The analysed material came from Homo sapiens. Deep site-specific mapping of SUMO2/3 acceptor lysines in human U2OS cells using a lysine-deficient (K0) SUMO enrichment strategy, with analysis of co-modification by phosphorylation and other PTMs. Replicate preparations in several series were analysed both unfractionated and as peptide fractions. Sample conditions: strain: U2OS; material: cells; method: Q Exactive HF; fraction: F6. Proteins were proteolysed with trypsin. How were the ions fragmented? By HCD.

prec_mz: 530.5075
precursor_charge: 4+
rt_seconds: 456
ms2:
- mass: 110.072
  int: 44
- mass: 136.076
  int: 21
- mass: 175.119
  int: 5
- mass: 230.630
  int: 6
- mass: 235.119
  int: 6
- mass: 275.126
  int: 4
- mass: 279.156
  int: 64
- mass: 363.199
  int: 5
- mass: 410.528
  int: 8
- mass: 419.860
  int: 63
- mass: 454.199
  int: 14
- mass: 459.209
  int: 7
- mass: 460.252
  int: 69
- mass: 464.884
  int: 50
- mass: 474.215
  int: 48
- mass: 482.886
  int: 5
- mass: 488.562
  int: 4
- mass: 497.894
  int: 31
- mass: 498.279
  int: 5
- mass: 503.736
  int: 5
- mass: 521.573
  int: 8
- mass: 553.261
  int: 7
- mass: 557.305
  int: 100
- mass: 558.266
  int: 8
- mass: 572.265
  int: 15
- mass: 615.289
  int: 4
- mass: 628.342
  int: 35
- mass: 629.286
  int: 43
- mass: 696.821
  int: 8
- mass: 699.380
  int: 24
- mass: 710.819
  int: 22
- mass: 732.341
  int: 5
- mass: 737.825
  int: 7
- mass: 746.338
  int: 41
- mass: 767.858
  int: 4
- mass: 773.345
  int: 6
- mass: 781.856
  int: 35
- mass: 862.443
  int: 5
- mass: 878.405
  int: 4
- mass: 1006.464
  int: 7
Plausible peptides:
* RC(cam)HVSTHQHNYAAPPSTR | 0.99
Modifications: carbamidomethylation on C2 | Molecular formula: C88H135N33O27S | Precursor mass error: +3.9 ppm | Intensity explained: 86% | Backbone bonds with an ion: 12 of 17 | Source protein: Myc proto-oncogene protein (MYC, P01106) | Residues: 314-331 | Taxon: Homo sapiens | Order not fixed by the main ion series: R1-H3, V4-H7
What each peak is:
557.31  y5
460.25  y4
279.16  y5^2+
419.86  b10^3+
474.22  b11^3+
110.07  immonium H
629.29  b10^2+
746.34  b12^2+
781.86  b13^2+
628.34  y6
497.89  b12^3+
699.38  y7
710.82  b11^2+
136.08  immonium Y
572.27  b9^2+
454.20  b3
521.57  b13^3+
737.83  b12-NH3^2+
1006.46  b8
773.35  b13-NH3^2+
230.63  y4^2+
175.12  y1
503.74  b8^2+
862.44  y8
363.20  y3
878.41  b7
615.29  b16^3+